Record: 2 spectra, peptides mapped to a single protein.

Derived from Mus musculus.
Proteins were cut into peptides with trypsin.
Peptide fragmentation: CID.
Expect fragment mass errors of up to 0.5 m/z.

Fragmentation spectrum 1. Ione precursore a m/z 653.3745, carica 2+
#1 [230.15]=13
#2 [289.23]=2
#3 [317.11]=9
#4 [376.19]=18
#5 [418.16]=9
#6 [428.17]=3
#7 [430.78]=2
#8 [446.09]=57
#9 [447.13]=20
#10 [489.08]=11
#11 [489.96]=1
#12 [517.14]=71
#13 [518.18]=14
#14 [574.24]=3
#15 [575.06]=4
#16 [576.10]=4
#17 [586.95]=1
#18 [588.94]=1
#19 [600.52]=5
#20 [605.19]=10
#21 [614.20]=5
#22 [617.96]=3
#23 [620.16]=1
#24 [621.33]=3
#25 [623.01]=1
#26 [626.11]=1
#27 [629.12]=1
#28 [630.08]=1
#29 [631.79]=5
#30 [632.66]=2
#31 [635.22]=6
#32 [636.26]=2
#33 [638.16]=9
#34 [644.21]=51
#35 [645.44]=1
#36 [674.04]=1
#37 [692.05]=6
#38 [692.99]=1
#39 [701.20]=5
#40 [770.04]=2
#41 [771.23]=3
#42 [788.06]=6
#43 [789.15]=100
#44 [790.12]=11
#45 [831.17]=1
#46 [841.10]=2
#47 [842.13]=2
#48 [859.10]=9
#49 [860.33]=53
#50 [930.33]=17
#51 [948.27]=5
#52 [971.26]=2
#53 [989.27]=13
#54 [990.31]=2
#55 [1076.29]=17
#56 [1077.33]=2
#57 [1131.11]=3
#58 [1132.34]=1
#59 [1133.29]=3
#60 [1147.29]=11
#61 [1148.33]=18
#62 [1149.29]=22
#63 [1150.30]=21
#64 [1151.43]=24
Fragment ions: 789.15 (y6); 517.14 (b3); 446.09 (b2); 860.33 (y7); 644.21 (parent-18^2); 447.13 (y2); 376.19 (y1); 930.33 (b8); 518.18 (y3); 989.27 (y8); 790.12 (y6 M+1); 489.08 (a3); 605.19 (y4); 418.16 (a2); 317.11 (b1); 701.20 (b5); 614.20 (b4); 428.17 (b2-18); 430.78 (y7^2); 990.31 (y8 M+1)
Candidate peptides: {"[TMT6plex]-SEAPSSAAK[TMT6plex]": "99%"}

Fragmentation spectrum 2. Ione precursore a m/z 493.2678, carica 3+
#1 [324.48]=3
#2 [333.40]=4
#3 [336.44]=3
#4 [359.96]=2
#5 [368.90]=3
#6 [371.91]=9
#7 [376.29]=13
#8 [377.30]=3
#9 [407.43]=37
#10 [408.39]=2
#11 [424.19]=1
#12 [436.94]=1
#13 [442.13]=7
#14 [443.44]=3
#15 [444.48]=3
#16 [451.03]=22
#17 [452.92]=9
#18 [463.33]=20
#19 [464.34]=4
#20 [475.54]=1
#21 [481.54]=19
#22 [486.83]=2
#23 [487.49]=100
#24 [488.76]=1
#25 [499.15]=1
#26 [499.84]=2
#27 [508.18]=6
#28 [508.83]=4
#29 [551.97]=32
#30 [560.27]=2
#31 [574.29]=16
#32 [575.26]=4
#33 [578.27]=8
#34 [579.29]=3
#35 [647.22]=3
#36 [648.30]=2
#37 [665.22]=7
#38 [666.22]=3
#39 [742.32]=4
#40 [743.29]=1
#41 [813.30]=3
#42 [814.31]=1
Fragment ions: 487.49 (parent-18^3); 407.43 (b7^2); 551.97 (b10^2); 451.03 (b8^2); 463.33 (y2); 574.29 (b4); 376.29 (y1); 371.91 (b6^2); 452.92 (y7^2); 578.27 (y3); 508.18 (b9^2); 464.34 (y2 M+1); 742.32 (b6); 575.26 (b4 M+1); 368.90 (y5^2); 377.30 (y1 M+1); 579.29 (y3 M+1); 813.30 (b7); 560.27 (y3-18); 814.31 (b7 M+1); 743.29 (b6 M+1)
Candidate peptides: {"[TMT6plex]-SDAAPAASDSK[TMT6plex]": "99%"}

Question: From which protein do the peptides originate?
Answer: Brain acid soluble protein 1 (Basp1, Q91XV3).

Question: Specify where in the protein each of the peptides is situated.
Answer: SDAAPAASDSK (160-170), SEAPSSAAK (187-195).

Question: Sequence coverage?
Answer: A total of 20 of 226 residues (9%).